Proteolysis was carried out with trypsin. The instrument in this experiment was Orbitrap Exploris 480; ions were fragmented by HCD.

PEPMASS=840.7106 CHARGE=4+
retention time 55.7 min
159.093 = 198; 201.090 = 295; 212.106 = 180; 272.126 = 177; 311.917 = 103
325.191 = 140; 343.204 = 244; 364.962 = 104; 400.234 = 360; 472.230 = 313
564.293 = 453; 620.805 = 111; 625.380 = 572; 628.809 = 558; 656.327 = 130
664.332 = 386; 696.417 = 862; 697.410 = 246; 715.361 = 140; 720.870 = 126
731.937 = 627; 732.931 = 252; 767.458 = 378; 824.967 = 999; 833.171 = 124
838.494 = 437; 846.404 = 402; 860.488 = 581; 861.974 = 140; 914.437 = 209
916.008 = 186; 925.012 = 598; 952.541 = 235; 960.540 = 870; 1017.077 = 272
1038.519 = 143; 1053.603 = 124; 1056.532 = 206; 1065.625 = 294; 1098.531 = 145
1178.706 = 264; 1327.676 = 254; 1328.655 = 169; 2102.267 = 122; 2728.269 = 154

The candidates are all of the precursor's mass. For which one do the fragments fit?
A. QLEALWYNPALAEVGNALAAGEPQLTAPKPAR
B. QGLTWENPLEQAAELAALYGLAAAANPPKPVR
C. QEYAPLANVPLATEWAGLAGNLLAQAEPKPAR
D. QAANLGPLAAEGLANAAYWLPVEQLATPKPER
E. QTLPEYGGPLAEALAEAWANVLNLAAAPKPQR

Answer: E

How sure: fairly high, 90%
Interpreted peaks: y3 +PQR at 400.234 | y5 +PK at 625.380 | y6 +A at 696.417 | y7 +A at 767.458 | y8 +A at 838.494 | y10 +NL at 1065.625 | y11 +L at 1178.706 | y14 2+ +ANV at 731.937 | y15 2+ +W at 824.967 | y16 2+ +A at 860.488 | y17 2+ +E at 925.012 | y18 2+ +A at 960.540 | y19 2+ +L at 1017.077 | b3 +QTL at 343.204 | b8 at 846.404 | b10 +PL at 1056.532 | b13 +AEA at 1327.676 | y17-H2O 2+ at 916.008 | b2-H2O at 212.106 | b3-H2O at 325.191 | b10-H2O at 1038.519 | internal AE at 201.090 | internal AEA at 272.126 | imm W at 159.093